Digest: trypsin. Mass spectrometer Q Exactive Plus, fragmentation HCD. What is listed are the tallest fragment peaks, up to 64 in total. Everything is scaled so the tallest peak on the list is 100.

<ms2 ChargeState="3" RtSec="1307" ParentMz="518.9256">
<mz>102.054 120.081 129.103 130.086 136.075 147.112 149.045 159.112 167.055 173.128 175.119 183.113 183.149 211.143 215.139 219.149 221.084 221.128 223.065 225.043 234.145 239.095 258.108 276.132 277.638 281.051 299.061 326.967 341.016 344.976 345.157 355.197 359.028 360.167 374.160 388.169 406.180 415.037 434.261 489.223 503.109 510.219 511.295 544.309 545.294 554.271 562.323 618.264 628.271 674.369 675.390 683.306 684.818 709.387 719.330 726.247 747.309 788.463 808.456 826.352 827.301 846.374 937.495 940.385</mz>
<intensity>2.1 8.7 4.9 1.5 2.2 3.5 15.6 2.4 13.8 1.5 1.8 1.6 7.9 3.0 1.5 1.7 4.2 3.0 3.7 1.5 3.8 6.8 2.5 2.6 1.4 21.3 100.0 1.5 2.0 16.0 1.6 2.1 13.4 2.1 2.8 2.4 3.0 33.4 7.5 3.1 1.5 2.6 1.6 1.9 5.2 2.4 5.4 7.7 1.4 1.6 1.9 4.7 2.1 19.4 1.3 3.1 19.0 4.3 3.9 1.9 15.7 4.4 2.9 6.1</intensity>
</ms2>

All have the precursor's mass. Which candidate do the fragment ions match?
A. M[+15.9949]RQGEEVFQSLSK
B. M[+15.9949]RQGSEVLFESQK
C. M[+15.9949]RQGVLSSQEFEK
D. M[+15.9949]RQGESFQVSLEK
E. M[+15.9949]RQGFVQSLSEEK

The peptide is M[+15.9949]RQGEEVFQSLSK (A). b and y ion matches: 13 for A, 2 for B, 2 for C, 4 for D and 2 for E.

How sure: 0.99
Peak labels: y1 = 147.112, y2 = 234.145, y4 = 434.261, y5 = 562.323, y6 = 709.387, y6++ = 355.197, y7 = 808.456, y8 = 937.495, b4 = 489.223, b5 = 618.264, b6 = 747.309, b6++ = 374.160, b7 = 846.374, y1-H2O = 129.103, y1-NH3 = 130.086, y5-H2O = 544.309, y5-NH3 = 545.294, b5-CH4SO = 554.271, b6-CH4SO = 683.306, imm. E = 102.054, imm. F = 120.081